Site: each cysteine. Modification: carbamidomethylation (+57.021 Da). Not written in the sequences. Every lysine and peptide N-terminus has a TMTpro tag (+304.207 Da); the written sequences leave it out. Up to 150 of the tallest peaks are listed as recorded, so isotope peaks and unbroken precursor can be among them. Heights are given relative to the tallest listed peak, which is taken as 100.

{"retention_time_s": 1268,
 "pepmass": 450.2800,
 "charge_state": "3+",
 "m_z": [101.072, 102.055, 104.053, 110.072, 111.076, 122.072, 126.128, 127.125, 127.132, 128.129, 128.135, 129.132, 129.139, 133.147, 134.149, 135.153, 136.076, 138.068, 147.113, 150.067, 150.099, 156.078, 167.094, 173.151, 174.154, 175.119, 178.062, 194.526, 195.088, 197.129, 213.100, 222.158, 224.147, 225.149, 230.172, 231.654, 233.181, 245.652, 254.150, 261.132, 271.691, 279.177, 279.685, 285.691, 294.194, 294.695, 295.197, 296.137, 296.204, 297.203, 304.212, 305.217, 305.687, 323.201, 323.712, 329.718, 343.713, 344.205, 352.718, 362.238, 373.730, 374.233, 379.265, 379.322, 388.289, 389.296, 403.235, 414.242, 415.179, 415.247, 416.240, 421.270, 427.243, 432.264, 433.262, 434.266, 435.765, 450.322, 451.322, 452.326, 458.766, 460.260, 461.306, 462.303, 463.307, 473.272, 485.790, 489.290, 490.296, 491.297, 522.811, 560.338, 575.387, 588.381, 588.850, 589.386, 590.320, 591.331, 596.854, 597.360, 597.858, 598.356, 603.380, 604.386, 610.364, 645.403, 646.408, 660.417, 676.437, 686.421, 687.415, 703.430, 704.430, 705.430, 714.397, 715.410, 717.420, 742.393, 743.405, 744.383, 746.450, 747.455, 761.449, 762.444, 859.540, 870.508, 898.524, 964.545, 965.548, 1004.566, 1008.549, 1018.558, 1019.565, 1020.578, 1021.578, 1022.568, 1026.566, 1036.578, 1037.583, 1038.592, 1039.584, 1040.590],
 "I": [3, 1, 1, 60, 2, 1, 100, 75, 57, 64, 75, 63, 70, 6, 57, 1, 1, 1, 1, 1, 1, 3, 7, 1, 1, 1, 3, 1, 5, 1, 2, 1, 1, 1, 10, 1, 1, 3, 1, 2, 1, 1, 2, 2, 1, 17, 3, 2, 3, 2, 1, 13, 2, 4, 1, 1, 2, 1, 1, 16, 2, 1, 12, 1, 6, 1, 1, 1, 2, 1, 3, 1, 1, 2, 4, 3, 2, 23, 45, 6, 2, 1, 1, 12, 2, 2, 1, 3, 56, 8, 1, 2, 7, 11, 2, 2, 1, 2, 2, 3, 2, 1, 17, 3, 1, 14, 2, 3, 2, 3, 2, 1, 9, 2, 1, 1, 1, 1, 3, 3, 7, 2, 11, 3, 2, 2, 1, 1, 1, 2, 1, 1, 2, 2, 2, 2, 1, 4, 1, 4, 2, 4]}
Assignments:
588.381: y2
294.695: y2++
645.403: y3
323.201: y3++
746.450: y4
373.730: y4++
859.540: y5
362.238: b1
490.296: b2
603.380: b3
704.430: b4
761.449: b5
421.270: y5-H2O++
485.790: y6-NH3++
473.272: b2-NH3
686.421: b4-H2O
462.303: a2
575.387: a3
676.437: a4
167.094: GH-CO internal
195.088: GH internal
296.137: TGH internal
101.072: Imm-Q
110.072: Imm-H
305.217: tag ion
126.128: tag reporter
127.125: tag reporter
127.132: tag reporter
128.129: tag reporter
128.135: tag reporter
129.132: tag reporter
129.139: tag reporter
133.147: tag reporter
134.149: tag reporter
135.153: tag reporter
111.076: Imm-H 13C
295.197: y2++ 13C
374.233: y4++ 13C
463.307: a2 13C
491.297: b2 13C
589.386: y2 13C
604.386: b3 13C
646.408: y3 13C
705.430: b4 13C
747.455: y4 13C
Best candidate: GQLTGHK [99%]
PTMs: only the fixed ones
Precursor error: +4.6 ppm
Backbone bonds with an ion: 5 of 6
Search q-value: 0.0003
Organism: Mus musculus
Measured neutral mass: 1347.818 Da

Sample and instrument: The sample was sourced from Mus musculus. Experimental condition: material: medial prefrontal cortex. Proteins were subjected to digestion with trypsin. The spectra were recorded on Orbitrap Fusion Lumos.